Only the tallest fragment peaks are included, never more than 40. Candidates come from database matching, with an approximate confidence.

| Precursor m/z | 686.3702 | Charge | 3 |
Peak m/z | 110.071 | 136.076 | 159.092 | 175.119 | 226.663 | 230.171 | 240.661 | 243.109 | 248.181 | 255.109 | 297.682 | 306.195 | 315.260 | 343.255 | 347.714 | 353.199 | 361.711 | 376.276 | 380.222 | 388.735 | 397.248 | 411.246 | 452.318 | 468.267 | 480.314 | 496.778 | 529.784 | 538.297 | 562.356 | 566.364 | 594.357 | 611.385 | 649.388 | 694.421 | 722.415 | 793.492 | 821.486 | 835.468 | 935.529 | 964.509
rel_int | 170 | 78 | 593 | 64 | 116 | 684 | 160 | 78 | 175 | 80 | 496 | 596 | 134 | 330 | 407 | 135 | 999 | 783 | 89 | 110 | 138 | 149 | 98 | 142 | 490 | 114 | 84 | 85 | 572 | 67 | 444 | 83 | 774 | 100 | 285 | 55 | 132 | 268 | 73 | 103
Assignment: [TMT6plex]-LHNQVNGTEWSWK[TMT6plex]
P(correct): 99%
Calculated mass: 2056.0896 Da
Mass error: -0.4 ppm
Protein: Exportin-1 (XPO1, O14980)
Location: 480-492
Protein's organism: Homo sapiens
Order not shown by the fragments: none
Fragment annotation:
376.276 → y1
562.356 → y2
649.388 → y3
835.468 → y4
964.509 → y5
343.255 → b1
480.314 → b2
240.661 → b2²⁺
594.357 → b3
297.682 → b3²⁺
722.415 → b4
361.711 → b4²⁺
821.486 → b5
411.246 → b5²⁺
935.529 → b6
468.267 → b6²⁺
496.778 → b7²⁺
353.199 → b4-NH3²⁺
538.297 → b8-H2O²⁺
315.260 → a1
452.318 → a2
566.364 → a3
694.421 → a4
793.492 → a5
243.109 → int(NQ)
110.071 → H immonium
159.092 → W immonium
230.171 → whole tag

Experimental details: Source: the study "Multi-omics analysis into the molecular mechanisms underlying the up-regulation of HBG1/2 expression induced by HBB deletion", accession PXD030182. Sample origin: Homo sapiens. The sample: strain: HUDEP2; material: cells; mixed conditions: wild type and HBB knockout. Proteolysis: trypsin. Note that the data were acquired on LTQ Orbitrap with HCD fragmentation.